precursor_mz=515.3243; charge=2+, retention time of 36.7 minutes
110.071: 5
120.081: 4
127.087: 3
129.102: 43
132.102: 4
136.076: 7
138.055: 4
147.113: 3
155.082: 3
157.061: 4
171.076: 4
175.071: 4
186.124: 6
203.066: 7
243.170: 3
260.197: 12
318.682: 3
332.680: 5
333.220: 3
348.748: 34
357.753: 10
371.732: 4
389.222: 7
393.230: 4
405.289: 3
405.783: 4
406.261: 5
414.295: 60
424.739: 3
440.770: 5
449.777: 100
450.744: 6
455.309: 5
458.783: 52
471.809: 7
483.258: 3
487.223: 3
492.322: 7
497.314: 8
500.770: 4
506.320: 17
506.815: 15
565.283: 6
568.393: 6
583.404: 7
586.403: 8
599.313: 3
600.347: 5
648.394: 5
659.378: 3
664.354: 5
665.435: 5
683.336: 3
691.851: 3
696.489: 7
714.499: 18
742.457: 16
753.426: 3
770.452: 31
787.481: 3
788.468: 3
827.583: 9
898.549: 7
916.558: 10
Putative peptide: SDLKRGLKI 99%
Modifications: none; Molecular formula: C45H84N14O13; Error: -0.2 ppm; Matched intensity: 53%; Cleavages seen: 7 of 8; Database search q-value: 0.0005; From protein: Actin-related protein 10 (ACTR10, Q9NZ32); Protein positions: 218-226; Species: Homo sapiens; Observed mass: 1028.634 Da; Residues the ladder does not order: G6-L7
Peak annotations:
110.071: 5 = n/a
120.081: 4 = n/a
127.087: 3 = n/a
129.102: 43 = n/a
132.102: 4 = y_1
136.076: 7 = n/a
138.055: 4 = n/a
147.113: 3 = n/a
155.082: 3 = n/a
157.061: 4 = n/a
171.076: 4 = n/a
175.071: 4 = a_2
186.124: 6 = n/a
203.066: 7 = b_2
243.170: 3 = y_2-NH3
260.197: 12 = y_2
318.682: 3 = n/a
332.680: 5 = n/a
333.220: 3 = n/a
348.748: 34 = n/a
357.753: 10 = y_6++
371.732: 4 = n/a
389.222: 7 = n/a
393.230: 4 = n/a
405.289: 3 = n/a
405.783: 4 = y_7-NH3++
406.261: 5 = n/a
414.295: 60 = y_7++
424.739: 3 = n/a
440.770: 5 = b_8-H2O++
449.777: 100 = b_8++
450.744: 6 = n/a
455.309: 5 = int LKRG
458.783: 52 = n/a
471.809: 7 = y_8++
483.258: 3 = n/a
487.223: 3 = n/a
492.322: 7 = n/a
497.314: 8 = n/a
500.770: 4 = n/a
506.320: 17 = prec-H2O++
506.815: 15 = prec-NH3++
565.283: 6 = n/a
568.393: 6 = n/a
583.404: 7 = n/a
586.403: 8 = y_5
599.313: 3 = n/a
600.347: 5 = b_5
648.394: 5 = n/a
659.378: 3 = n/a
664.354: 5 = n/a
665.435: 5 = n/a
683.336: 3 = n/a
691.851: 3 = n/a
696.489: 7 = n/a
714.499: 18 = y_6
742.457: 16 = a_7
753.426: 3 = b_7-NH3
770.452: 31 = b_7
787.481: 3 = n/a
788.468: 3 = n/a
827.583: 9 = y_7
898.549: 7 = b_8
916.558: 10 = n/a

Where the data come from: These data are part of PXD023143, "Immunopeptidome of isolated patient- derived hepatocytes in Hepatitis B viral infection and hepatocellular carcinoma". The sample was obtained from Homo sapiens. Sample details: extract: HLA-I bound peptides (immunoprecipitation). Protease treatment was omitted before the peptides were measured. MS2 spectra: HCD, acquired on Orbitrap Fusion Lumos.